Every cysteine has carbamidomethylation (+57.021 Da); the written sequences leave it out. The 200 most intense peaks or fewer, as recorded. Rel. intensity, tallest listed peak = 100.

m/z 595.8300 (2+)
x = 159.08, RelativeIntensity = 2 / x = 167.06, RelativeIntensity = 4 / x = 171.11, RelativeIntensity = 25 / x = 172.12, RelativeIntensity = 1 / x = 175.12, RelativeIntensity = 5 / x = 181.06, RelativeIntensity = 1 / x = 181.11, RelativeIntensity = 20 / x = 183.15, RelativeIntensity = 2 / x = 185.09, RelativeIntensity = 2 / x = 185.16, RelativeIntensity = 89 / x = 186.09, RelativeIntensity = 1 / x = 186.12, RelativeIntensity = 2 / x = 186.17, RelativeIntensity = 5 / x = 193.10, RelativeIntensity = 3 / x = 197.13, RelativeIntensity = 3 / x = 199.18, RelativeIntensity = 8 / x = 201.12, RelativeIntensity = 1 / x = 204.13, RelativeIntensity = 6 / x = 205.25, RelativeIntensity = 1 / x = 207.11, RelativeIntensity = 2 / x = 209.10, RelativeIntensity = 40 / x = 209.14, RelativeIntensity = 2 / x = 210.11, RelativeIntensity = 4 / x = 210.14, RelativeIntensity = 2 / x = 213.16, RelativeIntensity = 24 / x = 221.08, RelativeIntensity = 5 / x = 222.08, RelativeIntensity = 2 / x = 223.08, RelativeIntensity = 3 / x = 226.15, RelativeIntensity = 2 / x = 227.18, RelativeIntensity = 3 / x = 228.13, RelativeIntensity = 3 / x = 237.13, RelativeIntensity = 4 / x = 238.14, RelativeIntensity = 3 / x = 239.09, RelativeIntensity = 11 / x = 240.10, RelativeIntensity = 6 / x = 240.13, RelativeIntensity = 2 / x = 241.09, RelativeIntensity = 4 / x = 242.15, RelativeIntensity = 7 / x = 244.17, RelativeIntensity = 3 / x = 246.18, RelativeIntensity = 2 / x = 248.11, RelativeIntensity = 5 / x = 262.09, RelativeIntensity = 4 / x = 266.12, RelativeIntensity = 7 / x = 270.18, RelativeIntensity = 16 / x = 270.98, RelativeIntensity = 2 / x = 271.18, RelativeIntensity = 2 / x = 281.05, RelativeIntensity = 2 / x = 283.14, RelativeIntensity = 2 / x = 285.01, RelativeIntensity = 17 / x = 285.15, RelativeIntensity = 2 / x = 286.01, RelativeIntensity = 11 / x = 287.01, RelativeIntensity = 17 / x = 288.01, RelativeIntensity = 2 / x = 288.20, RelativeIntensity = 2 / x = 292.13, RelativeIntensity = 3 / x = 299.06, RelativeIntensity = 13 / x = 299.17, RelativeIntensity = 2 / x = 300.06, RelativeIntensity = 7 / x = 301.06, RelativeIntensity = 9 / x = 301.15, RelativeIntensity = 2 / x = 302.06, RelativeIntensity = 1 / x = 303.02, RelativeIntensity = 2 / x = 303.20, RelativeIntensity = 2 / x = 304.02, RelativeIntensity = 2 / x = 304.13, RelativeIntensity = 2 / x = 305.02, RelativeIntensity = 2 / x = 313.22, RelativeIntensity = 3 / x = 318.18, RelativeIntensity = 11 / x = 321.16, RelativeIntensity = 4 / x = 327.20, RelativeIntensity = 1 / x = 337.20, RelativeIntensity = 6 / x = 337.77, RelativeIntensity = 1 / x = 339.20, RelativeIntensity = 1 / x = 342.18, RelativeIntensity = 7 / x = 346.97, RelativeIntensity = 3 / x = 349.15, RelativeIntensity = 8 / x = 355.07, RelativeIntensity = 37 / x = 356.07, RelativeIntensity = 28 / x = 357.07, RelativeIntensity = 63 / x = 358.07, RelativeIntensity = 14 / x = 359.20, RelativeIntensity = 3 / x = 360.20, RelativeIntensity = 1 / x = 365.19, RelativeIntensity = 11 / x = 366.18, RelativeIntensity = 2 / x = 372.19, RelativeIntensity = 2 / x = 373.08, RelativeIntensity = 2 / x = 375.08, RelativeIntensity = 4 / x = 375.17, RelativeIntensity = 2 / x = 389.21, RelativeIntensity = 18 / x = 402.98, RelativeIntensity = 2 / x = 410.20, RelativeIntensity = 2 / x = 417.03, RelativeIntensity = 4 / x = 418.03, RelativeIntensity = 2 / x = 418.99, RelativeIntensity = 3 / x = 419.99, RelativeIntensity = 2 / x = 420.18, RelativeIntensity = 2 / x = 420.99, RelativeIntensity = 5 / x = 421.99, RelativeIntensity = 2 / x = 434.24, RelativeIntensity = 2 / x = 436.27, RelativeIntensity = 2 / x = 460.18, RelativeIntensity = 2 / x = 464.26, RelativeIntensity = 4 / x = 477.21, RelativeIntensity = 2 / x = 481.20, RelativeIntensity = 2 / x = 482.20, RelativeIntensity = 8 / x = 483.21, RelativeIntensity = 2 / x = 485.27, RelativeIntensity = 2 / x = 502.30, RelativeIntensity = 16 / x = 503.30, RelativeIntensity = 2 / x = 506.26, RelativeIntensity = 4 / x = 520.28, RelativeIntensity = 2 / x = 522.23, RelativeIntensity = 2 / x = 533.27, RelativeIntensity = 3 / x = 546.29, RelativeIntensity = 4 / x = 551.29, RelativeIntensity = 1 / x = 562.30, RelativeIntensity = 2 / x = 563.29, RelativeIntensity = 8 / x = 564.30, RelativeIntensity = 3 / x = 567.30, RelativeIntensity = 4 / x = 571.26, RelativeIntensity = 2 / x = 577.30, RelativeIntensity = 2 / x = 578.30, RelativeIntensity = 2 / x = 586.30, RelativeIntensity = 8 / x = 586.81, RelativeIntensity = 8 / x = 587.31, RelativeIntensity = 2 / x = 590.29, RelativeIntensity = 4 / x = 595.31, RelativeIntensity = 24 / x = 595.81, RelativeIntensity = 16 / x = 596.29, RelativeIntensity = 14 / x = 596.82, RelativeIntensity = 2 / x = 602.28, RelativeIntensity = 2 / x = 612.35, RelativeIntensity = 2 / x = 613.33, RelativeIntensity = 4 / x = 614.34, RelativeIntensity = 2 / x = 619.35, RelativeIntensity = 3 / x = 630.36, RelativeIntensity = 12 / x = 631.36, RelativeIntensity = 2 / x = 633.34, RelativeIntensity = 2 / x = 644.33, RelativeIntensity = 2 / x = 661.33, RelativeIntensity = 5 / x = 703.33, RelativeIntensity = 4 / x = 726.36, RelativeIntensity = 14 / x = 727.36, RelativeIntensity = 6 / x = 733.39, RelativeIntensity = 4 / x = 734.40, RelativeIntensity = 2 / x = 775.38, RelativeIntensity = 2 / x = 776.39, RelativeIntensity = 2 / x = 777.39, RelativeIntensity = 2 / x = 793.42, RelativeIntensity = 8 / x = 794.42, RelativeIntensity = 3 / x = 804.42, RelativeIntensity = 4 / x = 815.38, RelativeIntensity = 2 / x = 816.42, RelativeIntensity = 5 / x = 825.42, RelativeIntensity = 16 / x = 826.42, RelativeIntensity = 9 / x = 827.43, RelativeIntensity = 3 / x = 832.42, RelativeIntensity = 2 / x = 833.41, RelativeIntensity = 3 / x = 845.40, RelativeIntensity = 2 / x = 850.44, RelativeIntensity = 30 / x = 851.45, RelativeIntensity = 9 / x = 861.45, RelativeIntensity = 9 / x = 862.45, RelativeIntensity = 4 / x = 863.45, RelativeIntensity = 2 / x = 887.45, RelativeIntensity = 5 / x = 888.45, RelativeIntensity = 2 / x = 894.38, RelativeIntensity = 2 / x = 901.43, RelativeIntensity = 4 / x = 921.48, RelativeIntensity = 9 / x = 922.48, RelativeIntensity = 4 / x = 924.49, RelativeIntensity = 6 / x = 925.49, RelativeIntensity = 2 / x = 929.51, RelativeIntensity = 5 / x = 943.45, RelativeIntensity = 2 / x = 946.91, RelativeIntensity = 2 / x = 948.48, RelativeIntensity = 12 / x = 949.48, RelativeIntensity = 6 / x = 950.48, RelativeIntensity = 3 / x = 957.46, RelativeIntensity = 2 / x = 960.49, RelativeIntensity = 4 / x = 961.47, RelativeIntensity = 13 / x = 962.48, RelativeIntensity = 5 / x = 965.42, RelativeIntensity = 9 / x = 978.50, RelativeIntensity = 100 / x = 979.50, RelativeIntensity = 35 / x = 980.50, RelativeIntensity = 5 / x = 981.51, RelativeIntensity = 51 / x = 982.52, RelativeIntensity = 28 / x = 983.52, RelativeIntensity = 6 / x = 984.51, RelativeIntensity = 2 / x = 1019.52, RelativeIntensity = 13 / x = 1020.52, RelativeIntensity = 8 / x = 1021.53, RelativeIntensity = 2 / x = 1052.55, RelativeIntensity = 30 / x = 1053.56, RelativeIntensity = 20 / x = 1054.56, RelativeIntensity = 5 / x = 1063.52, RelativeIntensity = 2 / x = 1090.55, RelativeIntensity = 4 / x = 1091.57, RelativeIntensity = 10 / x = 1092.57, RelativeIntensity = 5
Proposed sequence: VIGAGYQLANGK
Confidence: 0.99
Molecular formula: C53H87N15O16 | Cleavages seen: 10 of 11 | Species: Aquifex aeolicus
Fragment assignments: 185.16: a2, 186.09: int. GAG, 186.12: y2-H2O, 186.17: a2 13C, 204.13: y2, 213.16: b2, 242.15: int. IGA, 270.18: b3, 271.18: b3 13C, 292.13: int. AGY, 299.17: int. LAN, 301.15: y3-NH3, 318.18: y3, 349.15: int. GYQ, 372.19: y4-NH3, 389.21: y4, 420.18: int. AGYQ, 485.27: y5-NH3, 502.30: y5, 503.30: y5 13C, 546.29: y11^2+, 613.33: y6-NH3, 630.36: y6, 631.36: y6 13C, 776.39: y7-NH3, 777.39: y7-NH3 13C, 793.42: y7, 794.42: y7 13C, 833.41: y8-NH3, 850.44: y8, 851.45: y8 13C, 921.48: y9, 922.48: y9 13C, 961.47: y10-NH3, 962.48: y10-NH3 13C, 978.50: y10, 979.50: y10 13C, 980.50: y10 13C2

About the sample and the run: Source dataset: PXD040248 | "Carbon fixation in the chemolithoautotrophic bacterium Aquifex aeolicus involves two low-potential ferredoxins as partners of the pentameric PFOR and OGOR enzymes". In terms of species, the sample is from Aquifex aeolicus. Recorded for this sample: strain: VF5; material: cells; medium: SME mineral medium with thiosulfate under H2/CO2; time: late exponential phase; extract: total protein extract (5% SDS), S-Trap digestion. Proteins were proteolysed with trypsin. The instrument was Q Exactive, and the fragmentation method was HCD.